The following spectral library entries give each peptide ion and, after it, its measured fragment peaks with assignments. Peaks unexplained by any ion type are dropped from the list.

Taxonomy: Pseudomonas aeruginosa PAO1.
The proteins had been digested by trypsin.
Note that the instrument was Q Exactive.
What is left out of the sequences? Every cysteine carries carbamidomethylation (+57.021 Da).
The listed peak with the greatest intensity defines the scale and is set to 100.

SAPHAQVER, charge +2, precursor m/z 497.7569
BEGIN PEAKS
418.722(100.0) y(7) 2+
370.196(52.3) y(6) 2+
602.326(44.3) y(5)
235.119(29.9) internal-PH
70.066(22.6) P immonium
131.082(17.9) a(2)
739.385(15.7) y(6)
836.438(11.4) y(7)
531.289(10.5) y(4)
175.119(10.1) y(1)
409.717(10.0) y(7)-H2O 2+
207.124(8.6) internal-PH-CO
159.077(7.8) b(2)
110.071(5.4) H immonium
454.241(4.6) y(8) 2+
403.229(3.4) y(3)
393.187(3.1) b(4)
365.193(2.3) a(4)
209.103(2.0) internal-HA
238.118(2.0) b(3)-H2O
306.157(1.9) internal-APH
304.161(1.7) y(2)
464.225(1.0) b(5)
END PEAKS
P(correct): 99%

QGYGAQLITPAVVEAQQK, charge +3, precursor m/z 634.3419
BEGIN PEAKS
969.535(100.0) y(9)
702.381(52.8) y(6)
136.076(36.0) Y immonium
474.266(35.8) y(4)
872.478(35.8) y(8)
801.453(35.4) y(7)
718.348(35.3) b(7)
485.272(34.7) y(9) 2+
169.097(30.6) internal-PA
701.337(26.9) b(7)-NH3
603.309(26.0) y(5)
605.271(24.9) b(6)
700.344(21.6) b(7)-H2O
1070.580(21.2) y(10)
141.102(20.8) internal-PA-CO
268.165(19.4) internal-PAV
389.145(18.1) b(4)-NH3
460.185(11.8) b(5)-NH3
588.246(9.4) b(6)-NH3
403.227(9.3) y(3)
587.257(7.7) b(6)-H2O
270.144(7.5) internal-TPA
199.107(7.5) internal-TP
690.352(7.2) a(7)
367.233(7.2) internal-PAVV
215.139(6.9) internal-IT
369.213(6.7) internal-TPAV
171.113(5.6) internal-AV
147.113(5.5) y(1)
END PEAKS
P(correct): 99%

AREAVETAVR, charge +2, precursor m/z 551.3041
BEGIN PEAKS
175.119(100.0) y(1)
542.296(37.3) precursor-H2O 2+
211.119(35.3) b(2)-NH3
874.460(35.3) y(8)
828.420(34.9) b(8)
446.274(28.1) y(4)
745.420(22.2) y(7)
656.332(21.2) b(6)
927.499(18.7) b(9)
158.092(13.1) y(1)-NH3
527.294(9.9) b(5)
856.452(9.4) y(8)-H2O
757.388(9.0) b(7)
674.377(9.0) y(6)
228.145(8.9) b(2)
257.160(8.0) y(2)-NH3
357.188(7.4) b(3)
END PEAKS
P(correct): 99%